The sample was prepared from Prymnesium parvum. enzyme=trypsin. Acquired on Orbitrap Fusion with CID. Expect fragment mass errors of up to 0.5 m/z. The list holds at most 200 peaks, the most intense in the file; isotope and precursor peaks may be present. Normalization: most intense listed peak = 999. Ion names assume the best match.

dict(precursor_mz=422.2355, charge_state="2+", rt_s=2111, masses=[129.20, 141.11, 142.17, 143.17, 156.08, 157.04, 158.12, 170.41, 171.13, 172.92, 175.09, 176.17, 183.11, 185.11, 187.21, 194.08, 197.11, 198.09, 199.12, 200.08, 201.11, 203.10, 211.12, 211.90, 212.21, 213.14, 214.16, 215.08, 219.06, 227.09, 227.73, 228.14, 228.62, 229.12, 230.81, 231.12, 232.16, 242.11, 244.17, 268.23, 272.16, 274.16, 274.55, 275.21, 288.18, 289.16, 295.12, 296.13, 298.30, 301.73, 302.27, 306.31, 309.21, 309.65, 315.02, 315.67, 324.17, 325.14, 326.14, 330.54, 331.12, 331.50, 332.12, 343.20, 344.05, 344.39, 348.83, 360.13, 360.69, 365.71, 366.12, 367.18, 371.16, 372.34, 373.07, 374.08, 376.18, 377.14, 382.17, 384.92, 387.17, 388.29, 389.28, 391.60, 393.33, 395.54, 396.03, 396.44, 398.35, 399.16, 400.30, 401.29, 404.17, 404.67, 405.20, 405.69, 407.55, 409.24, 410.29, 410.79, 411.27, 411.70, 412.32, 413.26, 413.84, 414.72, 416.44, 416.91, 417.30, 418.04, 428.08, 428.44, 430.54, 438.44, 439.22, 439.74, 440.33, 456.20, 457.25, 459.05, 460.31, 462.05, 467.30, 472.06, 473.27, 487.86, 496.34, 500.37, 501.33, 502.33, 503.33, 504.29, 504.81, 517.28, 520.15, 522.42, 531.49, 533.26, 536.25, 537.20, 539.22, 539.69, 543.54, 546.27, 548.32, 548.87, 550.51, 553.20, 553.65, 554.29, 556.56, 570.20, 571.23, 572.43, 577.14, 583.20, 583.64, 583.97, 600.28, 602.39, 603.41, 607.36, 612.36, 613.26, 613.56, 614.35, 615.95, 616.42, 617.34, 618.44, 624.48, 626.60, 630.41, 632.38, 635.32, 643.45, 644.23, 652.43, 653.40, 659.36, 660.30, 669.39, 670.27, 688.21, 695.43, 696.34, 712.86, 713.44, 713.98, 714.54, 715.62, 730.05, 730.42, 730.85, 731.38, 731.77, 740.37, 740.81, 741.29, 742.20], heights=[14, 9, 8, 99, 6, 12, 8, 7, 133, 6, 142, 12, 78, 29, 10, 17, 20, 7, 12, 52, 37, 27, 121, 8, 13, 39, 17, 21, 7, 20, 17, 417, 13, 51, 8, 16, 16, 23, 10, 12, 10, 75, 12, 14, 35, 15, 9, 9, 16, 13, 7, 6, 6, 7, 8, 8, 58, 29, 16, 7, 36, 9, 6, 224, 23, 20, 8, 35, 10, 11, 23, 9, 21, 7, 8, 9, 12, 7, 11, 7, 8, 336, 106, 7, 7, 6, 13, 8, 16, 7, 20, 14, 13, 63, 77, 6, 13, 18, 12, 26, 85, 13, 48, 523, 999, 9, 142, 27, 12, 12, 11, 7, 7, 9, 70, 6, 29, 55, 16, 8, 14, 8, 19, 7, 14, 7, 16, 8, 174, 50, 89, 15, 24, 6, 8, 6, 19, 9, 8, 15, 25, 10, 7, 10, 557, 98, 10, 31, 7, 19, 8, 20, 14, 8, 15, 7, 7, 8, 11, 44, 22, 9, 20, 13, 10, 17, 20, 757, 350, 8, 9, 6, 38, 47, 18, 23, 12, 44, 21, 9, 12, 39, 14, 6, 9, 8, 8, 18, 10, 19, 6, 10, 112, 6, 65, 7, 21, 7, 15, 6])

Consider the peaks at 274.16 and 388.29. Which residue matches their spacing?
Subtraction gives 114.13, which matches the residue mass of asparagine (N) (114.04).

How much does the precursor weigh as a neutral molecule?
M = (m/z − 1.00728) × 2 = 842.456 Da.

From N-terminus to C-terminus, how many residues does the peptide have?
It contains 7 residues.

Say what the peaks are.
y_1 +R 175.09
y_2 +V 274.16
y_3 +N 388.29
y_4 +L 501.33
y_5 +D 616.42
y_6 +N 730.42
b_2 +LN 228.14
b_3 +D 343.20
b_4 +L 456.20
b_6 +NV 669.39
b_2-NH3 211.12
b_4-NH3 439.22
b_5-NH3 553.20
b_6-NH3 652.43
a_2 200.08
precursor-H2O²⁺ 413.26
y_3 13C 389.28
b_4 13C 457.25
y_4 13C 502.33
y_5 13C 617.34
b_6-NH3 13C 653.40
b_6 13C 670.27

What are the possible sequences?
LNDLNVR
Assignment confidence: firm, 99%

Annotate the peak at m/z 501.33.
m/z 501.33 is y_4: the last 4 residues (LNVR), charge 1+.

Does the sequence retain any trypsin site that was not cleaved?
No site was missed.